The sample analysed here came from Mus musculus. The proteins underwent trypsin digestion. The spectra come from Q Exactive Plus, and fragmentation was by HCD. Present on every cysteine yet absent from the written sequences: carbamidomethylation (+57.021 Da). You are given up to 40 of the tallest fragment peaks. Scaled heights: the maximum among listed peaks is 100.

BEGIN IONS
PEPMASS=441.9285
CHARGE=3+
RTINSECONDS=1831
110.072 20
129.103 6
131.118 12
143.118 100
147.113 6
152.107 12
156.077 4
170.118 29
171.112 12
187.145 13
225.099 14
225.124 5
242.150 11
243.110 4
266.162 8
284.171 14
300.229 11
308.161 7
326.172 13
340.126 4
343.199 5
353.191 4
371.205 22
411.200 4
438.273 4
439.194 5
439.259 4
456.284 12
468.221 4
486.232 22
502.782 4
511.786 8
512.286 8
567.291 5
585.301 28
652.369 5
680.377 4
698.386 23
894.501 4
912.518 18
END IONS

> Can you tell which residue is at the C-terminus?
The residue is lysine (K).

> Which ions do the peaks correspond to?
147.113  y1+
284.171  y2+
371.205  y3+
486.232  y4+
585.301  y5+
698.386  y6+
912.518  y7+
171.112  b2+
129.103  y1-H2O+
266.162  y2-H2O+
353.191  y3-H2O+
468.221  y4-H2O+
567.291  y5-H2O+
680.377  y6-H2O+
894.501  y7-H2O+
511.786  y8-H2O++
512.286  b9-NH3++
143.118  a2+
225.099  internal SH
242.150  internal IQ
340.126  internal DSH
343.199  internal QK(hib)
439.194  internal VDSH
456.284  internal IQK(hib)
110.072  Imm-H

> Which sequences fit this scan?
GIIQK(hib)IVDSHK [0.90]

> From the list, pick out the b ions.
b2.

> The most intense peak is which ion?
The signal at m/z 143.118 corresponds to a2+, namely the first 2 residues (GI), charge 1+, minus CO.